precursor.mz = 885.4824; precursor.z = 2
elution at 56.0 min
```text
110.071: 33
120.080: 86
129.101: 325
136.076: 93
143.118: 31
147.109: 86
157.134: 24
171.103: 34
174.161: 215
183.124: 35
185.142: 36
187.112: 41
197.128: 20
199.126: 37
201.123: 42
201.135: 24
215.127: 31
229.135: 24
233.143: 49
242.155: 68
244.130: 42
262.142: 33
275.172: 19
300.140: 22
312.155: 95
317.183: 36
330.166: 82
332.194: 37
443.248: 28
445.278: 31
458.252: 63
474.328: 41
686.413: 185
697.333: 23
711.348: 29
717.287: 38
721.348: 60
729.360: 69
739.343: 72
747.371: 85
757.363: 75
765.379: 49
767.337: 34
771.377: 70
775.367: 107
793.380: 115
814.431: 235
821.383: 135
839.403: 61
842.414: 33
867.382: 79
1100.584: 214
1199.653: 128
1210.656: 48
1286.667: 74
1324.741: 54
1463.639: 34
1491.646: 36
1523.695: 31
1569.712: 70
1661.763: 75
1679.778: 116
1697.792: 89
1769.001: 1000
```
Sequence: LSELQVGDEIPDLTLK
Estimated confidence: firm
Elemental formula: C78H132N18O28
Theoretical neutral mass: 1768.9458 Da
Matched intensity: 21%
Cleavages seen: 7 of 15
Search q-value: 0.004
Measured neutral mass: 1768.950 Da
Annotation:
```text
110.071: 33 [unassigned]
120.080: 86 [unassigned]
129.101: 325 [y1-H2O]
136.076: 93 [unassigned]
143.118: 31 [unassigned]
147.109: 86 [unassigned]
157.134: 24 [unassigned]
171.103: 34 [unassigned]
174.161: 215 [unassigned]
183.124: 35 [unassigned]
185.142: 36 [unassigned]
187.112: 41 [unassigned]
197.128: 20 [unassigned]
199.126: 37 [unassigned]
201.123: 42 [b2]
201.135: 24 [unassigned]
215.127: 31 [unassigned]
229.135: 24 [unassigned]
233.143: 49 [unassigned]
242.155: 68 [unassigned]
244.130: 42 [unassigned]
262.142: 33 [unassigned]
275.172: 19 [unassigned]
300.140: 22 [unassigned]
312.155: 95 [b3-H2O]
317.183: 36 [unassigned]
330.166: 82 [b3]
332.194: 37 [unassigned]
443.248: 28 [b4]
445.278: 31 [unassigned]
458.252: 63 [unassigned]
474.328: 41 [y4]
686.413: 185 [y6]
697.333: 23 [unassigned]
711.348: 29 [unassigned]
717.287: 38 [unassigned]
721.348: 60 [unassigned]
729.360: 69 [unassigned]
739.343: 72 [unassigned]
747.371: 85 [unassigned]
757.363: 75 [unassigned]
765.379: 49 [unassigned]
767.337: 34 [unassigned]
771.377: 70 [unassigned]
775.367: 107 [unassigned]
793.380: 115 [unassigned]
814.431: 235 [unassigned]
821.383: 135 [unassigned]
839.403: 61 [unassigned]
842.414: 33 [unassigned]
867.382: 79 [unassigned]
1100.584: 214 [y10]
1199.653: 128 [y11]
1210.656: 48 [unassigned]
1286.667: 74 [unassigned]
1324.741: 54 [unassigned]
1463.639: 34 [unassigned]
1491.646: 36 [unassigned]
1523.695: 31 [unassigned]
1569.712: 70 [unassigned]
1661.763: 75 [unassigned]
1679.778: 116 [unassigned]
1697.792: 89 [unassigned]
1769.001: 1000 [unassigned]
```

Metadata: Protease: trypsin.